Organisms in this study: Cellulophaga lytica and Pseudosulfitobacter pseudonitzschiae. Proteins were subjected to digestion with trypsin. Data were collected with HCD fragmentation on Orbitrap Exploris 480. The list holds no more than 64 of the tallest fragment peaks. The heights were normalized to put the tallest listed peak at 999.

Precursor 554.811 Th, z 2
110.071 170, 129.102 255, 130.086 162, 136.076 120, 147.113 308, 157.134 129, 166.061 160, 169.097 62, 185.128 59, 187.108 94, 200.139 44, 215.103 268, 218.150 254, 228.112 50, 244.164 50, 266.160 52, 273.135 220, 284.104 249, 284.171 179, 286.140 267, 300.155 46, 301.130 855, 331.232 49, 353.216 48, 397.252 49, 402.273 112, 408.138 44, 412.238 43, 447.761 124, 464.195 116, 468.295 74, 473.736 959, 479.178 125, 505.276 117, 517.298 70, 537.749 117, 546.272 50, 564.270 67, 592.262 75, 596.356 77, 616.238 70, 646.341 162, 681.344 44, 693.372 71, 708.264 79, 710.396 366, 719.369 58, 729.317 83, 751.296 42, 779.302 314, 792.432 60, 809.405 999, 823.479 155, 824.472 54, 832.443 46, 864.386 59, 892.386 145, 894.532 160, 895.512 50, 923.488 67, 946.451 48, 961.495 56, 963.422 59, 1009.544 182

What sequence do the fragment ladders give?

In neutral form, the 2+ precursor at m/z 554.811 has a mass of 1107.607 Da.

Take water plus a proton (19.018) as the start and read the y series from the C-terminus:
y1 147.113: +128.095 = K
y2 284.171: +137.058 = H
y3 397.252: +113.081 = L/I
y4 468.295: +71.043 = A
y5 596.356: +128.061 = Q
y6 710.396: +114.040 = N
y7 823.479: +113.083 = L/I
y(n) 1009.544: +186.065 = possibly W, or A + D, or E + G (order not shown)
From the last y ion up to MH+: 99.07 = V

Reading from the N-terminal end, the b series starts at a proton (1.007):
b2 215.103: +214.096 = possibly D + V (order not shown)
b3 286.140: +71.037 = A

From b 215.103, y 1009.544 and the neutral mass: 115.02 = D

The peptide assignment is VDALNQAIHK, for which the calculated mass is 1107.604 Da. The steps do not tell L from I, so the letters chosen there are not shown by the ladders.

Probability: 99%
Peak assignments: 110.071 [H immonium]; 129.102 [y1-H2O]; 130.086 [y1-NH3]; 147.113 [y1]; 187.108 [a2]; 215.103 [b2]; 266.160 [y2-H2O]; 284.171 [y2]; 286.140 [b3]; 300.155 [DAL internal]; 397.252 [y3]; 447.761 [y8++]; 468.295 [y4]; 505.276 [y9++]; 596.356 [y5]; 693.372 [y6-NH3]; 710.396 [y6]; 823.479 [y7]; 1009.544 [y9]
Likely also present: YHYEDAIAK/2 at m/z 555.27, with 218.150 [y2]; 301.130 [b2]; 331.232 [y3]; 402.273 [y4]; 464.195 [b3]; 517.298 [y5]; 646.341 [y6]; 708.264 [b5]; 779.302 [b6]; 809.405 [y7]; 892.386 [b7]; 963.422 [b8]